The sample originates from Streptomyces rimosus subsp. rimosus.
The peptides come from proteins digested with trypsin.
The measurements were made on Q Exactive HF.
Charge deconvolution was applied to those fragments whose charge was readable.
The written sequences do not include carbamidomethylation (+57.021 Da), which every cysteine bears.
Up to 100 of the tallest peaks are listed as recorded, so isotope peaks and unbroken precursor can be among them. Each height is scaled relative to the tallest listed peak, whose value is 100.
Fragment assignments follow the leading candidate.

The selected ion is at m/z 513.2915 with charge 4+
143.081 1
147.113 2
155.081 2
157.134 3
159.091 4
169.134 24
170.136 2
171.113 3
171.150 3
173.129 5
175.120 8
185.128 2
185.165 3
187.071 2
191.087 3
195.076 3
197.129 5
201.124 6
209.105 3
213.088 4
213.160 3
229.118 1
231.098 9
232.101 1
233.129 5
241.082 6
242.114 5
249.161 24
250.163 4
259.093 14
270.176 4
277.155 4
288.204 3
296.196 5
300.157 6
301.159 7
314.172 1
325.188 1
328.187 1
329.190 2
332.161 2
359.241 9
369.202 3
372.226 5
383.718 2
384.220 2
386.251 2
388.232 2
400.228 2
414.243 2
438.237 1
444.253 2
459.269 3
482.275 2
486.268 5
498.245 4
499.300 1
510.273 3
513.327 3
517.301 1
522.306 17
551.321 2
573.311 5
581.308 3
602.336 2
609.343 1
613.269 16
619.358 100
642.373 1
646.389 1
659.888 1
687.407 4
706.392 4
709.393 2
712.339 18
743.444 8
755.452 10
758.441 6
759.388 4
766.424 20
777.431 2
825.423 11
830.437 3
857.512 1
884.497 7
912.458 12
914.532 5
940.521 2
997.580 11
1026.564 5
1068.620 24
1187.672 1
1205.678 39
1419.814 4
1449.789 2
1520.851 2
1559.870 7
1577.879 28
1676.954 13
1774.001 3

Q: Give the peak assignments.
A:
147.11  y1 +K
486.27  y6
642.37  y7 +R
755.45  y8 +L
884.50  y9 +E
997.58  y10 +I
499.30  y10^2
1068.62  y11 +A
1205.68  y12 +H
659.89  y13^2 +I
1419.81  y14 +T
1520.85  y15 +T
1577.88  y16 +G
1676.95  y17 +V
1774.00  y18 +P
444.25  y18^4
277.16  b2 +YI
522.31  b14^3
201.12  y2-17
1187.67  y12-18
1559.87  y16-18
249.16  a2
314.17  int AIE
250.16  a2 13C

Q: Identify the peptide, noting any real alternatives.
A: YIPVGTTIHAIELRPGGGAK [0.99]